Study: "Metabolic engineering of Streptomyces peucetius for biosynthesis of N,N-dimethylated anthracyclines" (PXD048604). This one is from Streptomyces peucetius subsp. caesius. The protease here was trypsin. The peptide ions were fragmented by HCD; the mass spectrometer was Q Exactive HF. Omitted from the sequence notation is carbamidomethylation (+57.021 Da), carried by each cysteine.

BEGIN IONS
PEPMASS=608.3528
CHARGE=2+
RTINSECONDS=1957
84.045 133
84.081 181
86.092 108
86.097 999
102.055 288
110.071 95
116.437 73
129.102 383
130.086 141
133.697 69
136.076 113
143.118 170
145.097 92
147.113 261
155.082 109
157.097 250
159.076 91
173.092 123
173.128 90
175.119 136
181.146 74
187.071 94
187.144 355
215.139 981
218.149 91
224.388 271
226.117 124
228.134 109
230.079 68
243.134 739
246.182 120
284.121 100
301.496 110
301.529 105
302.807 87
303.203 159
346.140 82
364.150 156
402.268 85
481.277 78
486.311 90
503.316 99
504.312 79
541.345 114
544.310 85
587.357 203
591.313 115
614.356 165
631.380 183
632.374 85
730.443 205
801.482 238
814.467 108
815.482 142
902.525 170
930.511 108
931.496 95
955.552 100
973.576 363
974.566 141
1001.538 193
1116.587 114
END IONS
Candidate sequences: {"LEATAVQTVGVK": 0.99}
Modified residues: none; Calculated mass: 1214.6871 Da; Precursor error: +3.3 ppm; Backbone bonds with an ion: 10 of 11; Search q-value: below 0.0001
Annotated peaks: y1 at 147.113, y2 at 246.182, y3 at 303.203, y4 at 402.268, y5 at 503.316, y6 at 631.380, y7 at 730.443, y8 at 801.482, y9 at 902.525, y10 at 973.576, b2 at 243.134, y1-H2O at 129.102, y1-NH3 at 130.086, y6-NH3 at 614.356, y10-H2O at 955.552, a2 at 215.139, internal AT-CO at 145.097, internal AT-H2O at 155.082, internal VG at 157.097, internal AT at 173.092, internal VQ at 228.134, immonium E-H2O at 84.045, immonium K-NH3 at 84.081, immonium L/I at 86.097, immonium E at 102.055